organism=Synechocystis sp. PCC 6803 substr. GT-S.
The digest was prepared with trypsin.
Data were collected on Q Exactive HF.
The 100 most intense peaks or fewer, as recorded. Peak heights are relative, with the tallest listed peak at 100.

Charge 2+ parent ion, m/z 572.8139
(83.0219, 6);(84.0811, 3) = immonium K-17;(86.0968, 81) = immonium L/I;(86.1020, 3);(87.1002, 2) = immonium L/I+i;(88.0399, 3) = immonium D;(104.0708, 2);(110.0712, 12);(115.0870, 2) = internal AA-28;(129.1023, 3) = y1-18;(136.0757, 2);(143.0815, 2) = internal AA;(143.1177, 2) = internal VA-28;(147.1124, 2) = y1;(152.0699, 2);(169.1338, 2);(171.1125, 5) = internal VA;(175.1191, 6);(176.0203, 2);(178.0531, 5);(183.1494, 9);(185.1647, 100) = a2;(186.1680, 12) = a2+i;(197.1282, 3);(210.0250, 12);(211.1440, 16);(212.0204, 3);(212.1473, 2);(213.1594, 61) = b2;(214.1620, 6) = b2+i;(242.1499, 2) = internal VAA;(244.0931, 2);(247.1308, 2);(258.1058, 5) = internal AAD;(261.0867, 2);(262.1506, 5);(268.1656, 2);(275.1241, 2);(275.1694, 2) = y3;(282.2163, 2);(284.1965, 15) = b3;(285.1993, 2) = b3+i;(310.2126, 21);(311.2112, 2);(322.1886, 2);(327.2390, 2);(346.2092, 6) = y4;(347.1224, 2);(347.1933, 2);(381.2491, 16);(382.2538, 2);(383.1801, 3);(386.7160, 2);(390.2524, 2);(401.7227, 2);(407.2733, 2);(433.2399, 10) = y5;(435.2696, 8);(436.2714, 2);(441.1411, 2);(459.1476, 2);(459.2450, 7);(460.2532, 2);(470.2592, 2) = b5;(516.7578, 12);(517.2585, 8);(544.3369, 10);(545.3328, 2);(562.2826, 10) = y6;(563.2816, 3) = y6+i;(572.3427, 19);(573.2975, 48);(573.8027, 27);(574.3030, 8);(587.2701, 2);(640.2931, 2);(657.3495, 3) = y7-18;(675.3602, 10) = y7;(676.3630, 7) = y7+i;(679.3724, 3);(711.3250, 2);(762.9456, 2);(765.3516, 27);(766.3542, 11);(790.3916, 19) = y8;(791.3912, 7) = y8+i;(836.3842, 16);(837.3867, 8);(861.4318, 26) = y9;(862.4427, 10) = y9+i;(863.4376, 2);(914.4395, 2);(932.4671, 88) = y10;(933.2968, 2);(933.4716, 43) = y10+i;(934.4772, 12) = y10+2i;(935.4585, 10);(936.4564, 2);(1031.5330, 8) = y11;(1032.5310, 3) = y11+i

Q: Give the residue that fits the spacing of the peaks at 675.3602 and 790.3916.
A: The difference is 115.0314, which corresponds to aspartate (D), residue mass 115.0269.

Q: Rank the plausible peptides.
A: IVAADIESAAGK
Confidence: 0.99

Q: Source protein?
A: Dihydrolipoamide acetyltransferase component of pyruvate dehydrogenase complex (odhB, P74510), residues 167 to 178.

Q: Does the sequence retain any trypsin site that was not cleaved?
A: None present.

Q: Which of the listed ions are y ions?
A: y1, y3, y4, y5, y6, y7, y8, y9, y10 and y11.